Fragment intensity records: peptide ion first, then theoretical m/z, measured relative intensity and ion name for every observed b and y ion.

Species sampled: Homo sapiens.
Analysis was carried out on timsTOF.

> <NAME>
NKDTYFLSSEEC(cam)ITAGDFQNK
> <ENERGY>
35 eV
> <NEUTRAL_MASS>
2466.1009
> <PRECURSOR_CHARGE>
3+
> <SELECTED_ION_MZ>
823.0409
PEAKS
(389.214, 9) y3
(390.188, 51) y7(2+)
(440.712, 38) y8(2+)
(459.220, 32) b4
(536.283, 29) y4
(577.269, 23) y10(2+)
(622.283, 23) b5
(651.310, 39) y5
(657.796, 51) b11(2+)
(708.331, 100) y6
(769.352, 38) b6
(779.368, 85) y7
(793.344, 21) y14(2+)
(794.353, 47) b13(2+)
(844.877, 47) b14(2+)
(880.396, 63) b15(2+)
(880.416, 32) y8
(882.436, 21) b7
(908.907, 39) b16(2+)
(923.420, 47) y16(2+)
(966.420, 47) b17(2+)
(969.468, 25) b8
(993.500, 41) y9
(1056.500, 29) b9
(1103.984, 53) b19(2+)
(1153.531, 30) y10
(1185.542, 11) b10
(1282.573, 40) y11
(1314.585, 29) b11
(1587.700, 14) b13

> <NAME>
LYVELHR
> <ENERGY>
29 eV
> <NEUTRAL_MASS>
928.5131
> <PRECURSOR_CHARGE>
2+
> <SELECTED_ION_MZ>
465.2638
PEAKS
(277.155, 13) b2
(312.178, 10) y2
(425.262, 22) y3
(505.266, 3) b4
(554.305, 73) y4
(653.373, 100) y5
(816.436, 23) y6

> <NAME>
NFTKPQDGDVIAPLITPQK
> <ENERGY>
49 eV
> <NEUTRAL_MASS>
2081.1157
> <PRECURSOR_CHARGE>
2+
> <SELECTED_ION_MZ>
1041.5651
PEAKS
(275.171, 100) y2
(363.166, 76) b3
(372.224, 92) y3
(473.272, 55) y4
(491.261, 56) b4
(586.356, 43) y5
(796.493, 38) y7
(831.400, 47) b7
(867.530, 38) y8
(1102.516, 25) b10
(1286.638, 38) b12
(1366.758, 31) y13